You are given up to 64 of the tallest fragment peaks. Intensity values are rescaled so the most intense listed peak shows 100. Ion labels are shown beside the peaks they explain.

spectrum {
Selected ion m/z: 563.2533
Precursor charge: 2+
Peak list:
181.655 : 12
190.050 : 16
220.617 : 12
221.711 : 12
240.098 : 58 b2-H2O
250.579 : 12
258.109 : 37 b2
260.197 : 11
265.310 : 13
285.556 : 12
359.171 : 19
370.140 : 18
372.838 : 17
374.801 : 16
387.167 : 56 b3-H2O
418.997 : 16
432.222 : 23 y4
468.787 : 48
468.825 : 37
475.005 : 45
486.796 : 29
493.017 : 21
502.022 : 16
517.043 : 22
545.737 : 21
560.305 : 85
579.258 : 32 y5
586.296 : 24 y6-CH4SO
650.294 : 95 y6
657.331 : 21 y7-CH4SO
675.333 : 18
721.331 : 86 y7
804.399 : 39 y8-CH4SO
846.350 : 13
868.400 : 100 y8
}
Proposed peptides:
- EQFAAM(ox)NNGK - 99%
PTMs: oxidation on M6
Molecular formula: C46H72N14O17S
Mass error: -0.0 ppm
Backbone bonds with an ion: 5 of 9
Protein: Tryptophan synthase (TRP5, P00931)
Location: 511-520

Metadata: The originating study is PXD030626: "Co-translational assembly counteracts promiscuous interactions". The analysed material came from Saccharomyces cerevisiae. Recorded for this sample: material: affinity pull-down eluate. The protease here was trypsin. The instrument used was Orbitrap Fusion Lumos. These are deconvoluted peaks, so an ion of higher charge, the precursor included, can appear at its 1+ m/z.